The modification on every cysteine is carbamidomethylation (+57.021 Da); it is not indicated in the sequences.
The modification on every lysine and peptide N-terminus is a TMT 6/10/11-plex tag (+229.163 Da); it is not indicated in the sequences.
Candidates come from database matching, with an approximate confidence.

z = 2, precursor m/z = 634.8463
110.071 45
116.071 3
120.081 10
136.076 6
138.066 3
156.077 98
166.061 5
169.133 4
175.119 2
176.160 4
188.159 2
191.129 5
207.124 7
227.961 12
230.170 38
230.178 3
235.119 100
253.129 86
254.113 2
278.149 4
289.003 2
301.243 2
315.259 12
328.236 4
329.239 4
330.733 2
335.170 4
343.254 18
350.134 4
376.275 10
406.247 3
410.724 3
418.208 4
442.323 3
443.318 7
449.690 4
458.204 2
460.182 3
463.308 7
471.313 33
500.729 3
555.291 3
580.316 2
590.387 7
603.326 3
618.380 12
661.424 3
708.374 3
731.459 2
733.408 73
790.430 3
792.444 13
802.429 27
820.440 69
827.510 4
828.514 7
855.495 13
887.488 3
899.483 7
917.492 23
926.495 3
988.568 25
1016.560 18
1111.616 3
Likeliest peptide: LQFDSPVPH (99%)
Elemental formula: C56[13C]4H90N13[15N]O16
Theoretical neutral mass: 1267.6764 Da
Error: +1.3 ppm
Share of listed intensity explained: 81%
Cleavages seen: 8 of 8
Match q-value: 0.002
Source protein: Pyruvate kinase (Pyk, O62619)
Position in protein: 36-44
Species: Drosophila melanogaster
Precursor neutral mass: 1267.678 Da
Termini: one end was not made by the enzyme
Fragment matches:
110.071 45 H immonium
116.071 3 none
120.081 10 F immonium
136.076 6 none
138.066 3 y1-H2O
156.077 98 y1
166.061 5 none
169.133 4 none
175.119 2 none
176.160 4 none
188.159 2 none
191.129 5 none
207.124 7 none
227.961 12 none
230.170 38 cleaved tag
230.178 3 none
235.119 100 y2-H2O
253.129 86 y2
254.113 2 none
278.149 4 none
289.003 2 none
301.243 2 none
315.259 12 a1
328.236 4 none
329.239 4 none
330.733 2 none
335.170 4 none
343.254 18 b1
350.134 4 int(FDS)
376.275 10 none
406.247 3 none
410.724 3 none
418.208 4 none
442.323 3 none
443.318 7 a2
449.690 4 none
458.204 2 none
460.182 3 none
463.308 7 none
471.313 33 b2
500.729 3 none
555.291 3 none
580.316 2 none
590.387 7 a3
603.326 3 none
618.380 12 b3
661.424 3 none
708.374 3 none
731.459 2 none
733.408 73 b4
790.430 3 none
792.444 13 a5
802.429 27 b5-H2O
820.440 69 b5
827.510 4 none
828.514 7 none
855.495 13 none
887.488 3 none
899.483 7 b6-H2O
917.492 23 b6
926.495 3 none
988.568 25 a7
1016.560 18 b7
1111.616 3 none

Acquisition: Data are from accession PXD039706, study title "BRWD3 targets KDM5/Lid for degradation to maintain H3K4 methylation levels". The specimen is from Drosophila melanogaster. Sample details: material: embryos; time: 18-24 h after egg laying; extract: anti-HA immunoprecipitation; mixed conditions: BRWD3-HA IP and Oregon-R control IP, 3 replicates each. Cleavage enzyme: trypsin. Instrument = Orbitrap Fusion; fragmentation = HCD.